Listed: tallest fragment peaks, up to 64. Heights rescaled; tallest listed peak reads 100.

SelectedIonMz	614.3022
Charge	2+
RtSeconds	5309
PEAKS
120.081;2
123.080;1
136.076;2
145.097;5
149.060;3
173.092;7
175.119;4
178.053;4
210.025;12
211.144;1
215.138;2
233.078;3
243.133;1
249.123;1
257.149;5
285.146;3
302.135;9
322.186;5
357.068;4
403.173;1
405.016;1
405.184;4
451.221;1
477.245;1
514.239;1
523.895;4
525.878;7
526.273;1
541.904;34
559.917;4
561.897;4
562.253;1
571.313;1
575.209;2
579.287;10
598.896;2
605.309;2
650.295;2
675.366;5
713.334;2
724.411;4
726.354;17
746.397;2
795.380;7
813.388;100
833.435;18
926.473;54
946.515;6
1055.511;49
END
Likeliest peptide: TAEISFQEFR, 0.99
PTMs: none; Molecular formula: C55H82N14O18; Precursor error: -2.7 ppm; Matched intensity: 64%; Protein match: AAA+ ATPase domain-containing protein (CHLRE_01g019850v5, A0A2K3E613); Organism: Chlamydomonas reinhardtii
Labelled peaks:
813.388 y_6
926.473 y_7
1055.511 y_8
726.354 y_5
579.287 y_4
302.135 b_3
173.092 b_2
795.380 y_6-H2O
322.186 y_2
145.097 a_2
175.119 y_1
215.138 internal-EI-CO
120.081 imm F
243.133 internal-EI

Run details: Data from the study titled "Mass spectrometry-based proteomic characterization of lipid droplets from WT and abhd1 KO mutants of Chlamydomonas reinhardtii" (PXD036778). Source species: Chlamydomonas reinhardtii. Recorded for this sample: material: isolated lipid droplets; treatment: nitrogen starvation; genotype: wild type. Proteins were subjected to digestion with trypsin. Run on Q Exactive HF.